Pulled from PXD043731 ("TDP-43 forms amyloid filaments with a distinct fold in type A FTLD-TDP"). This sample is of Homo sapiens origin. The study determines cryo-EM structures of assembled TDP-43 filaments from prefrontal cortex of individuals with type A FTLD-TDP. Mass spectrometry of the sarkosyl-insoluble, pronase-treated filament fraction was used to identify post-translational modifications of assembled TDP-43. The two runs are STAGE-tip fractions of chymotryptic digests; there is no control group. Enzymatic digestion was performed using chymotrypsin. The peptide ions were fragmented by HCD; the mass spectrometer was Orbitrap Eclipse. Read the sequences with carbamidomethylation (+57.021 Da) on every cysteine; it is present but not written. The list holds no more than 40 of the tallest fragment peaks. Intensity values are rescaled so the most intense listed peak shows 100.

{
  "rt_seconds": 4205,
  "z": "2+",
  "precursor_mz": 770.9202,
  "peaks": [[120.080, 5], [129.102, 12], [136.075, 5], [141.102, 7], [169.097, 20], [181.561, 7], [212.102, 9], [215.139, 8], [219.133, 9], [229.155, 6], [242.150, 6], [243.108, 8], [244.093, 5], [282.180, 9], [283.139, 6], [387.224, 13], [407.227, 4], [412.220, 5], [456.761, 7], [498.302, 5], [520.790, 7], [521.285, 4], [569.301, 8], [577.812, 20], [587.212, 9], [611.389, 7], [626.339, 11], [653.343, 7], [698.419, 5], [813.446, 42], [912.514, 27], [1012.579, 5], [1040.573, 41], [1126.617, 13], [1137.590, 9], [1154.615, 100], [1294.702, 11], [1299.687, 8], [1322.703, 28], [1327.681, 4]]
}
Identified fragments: 141.102 (int(PA-CO)); 169.097 (int(PA)); 212.102 (int(NP)); 219.133 (y2+); 243.108 (int(QN)); 282.180 (int(PAI)); 283.139 (int(NPA)); 387.224 (y4+); 407.227 (b7++); 456.761 (b8++); 498.302 (b4+); 520.790 (b9++); 569.301 (b10-NH3++); 577.812 (b10++); 611.389 (b5+); 626.339 (b11++); 653.343 (b12-NH3++); 698.419 (b6+); 813.446 (b7+); 912.514 (b8+); 1012.579 (a9+); 1040.573 (b9+); 1126.617 (a10+); 1137.590 (b10-NH3+); 1154.615 (b10+); 1322.703 (b12+)
Putative IDs:
#1 LRVELSDVQNPAIS [99%]
PTMs: none | Theoretical neutral mass: 1539.8257 Da | Precursor mass error: +0.1 ppm | Matched intensity: 82% | Order not fixed by the main ion series: L1-E4, I13-S14